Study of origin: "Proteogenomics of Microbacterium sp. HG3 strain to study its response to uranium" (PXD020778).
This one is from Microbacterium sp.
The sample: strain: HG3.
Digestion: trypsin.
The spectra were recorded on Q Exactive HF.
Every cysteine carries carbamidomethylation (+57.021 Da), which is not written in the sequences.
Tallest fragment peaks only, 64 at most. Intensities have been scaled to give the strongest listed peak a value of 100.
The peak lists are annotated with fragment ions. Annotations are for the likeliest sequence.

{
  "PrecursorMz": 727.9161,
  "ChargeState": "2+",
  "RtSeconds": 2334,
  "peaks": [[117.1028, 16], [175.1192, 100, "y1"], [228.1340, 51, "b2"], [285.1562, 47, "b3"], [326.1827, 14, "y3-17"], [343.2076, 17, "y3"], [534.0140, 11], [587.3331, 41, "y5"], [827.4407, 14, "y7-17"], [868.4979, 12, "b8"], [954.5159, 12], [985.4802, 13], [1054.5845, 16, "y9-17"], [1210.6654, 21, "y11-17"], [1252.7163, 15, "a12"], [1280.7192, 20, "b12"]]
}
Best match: VQGVNLTRPFPAR
Certainty: 0.90
Mass error: +1.6 ppm | Backbone bonds with an ion: 5 of 12 | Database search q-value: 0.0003 | Measured neutral mass: 1453.818 Da | Order not fixed by the main ion series: V1-Q2, V4-R8, P9-F10, P11-A12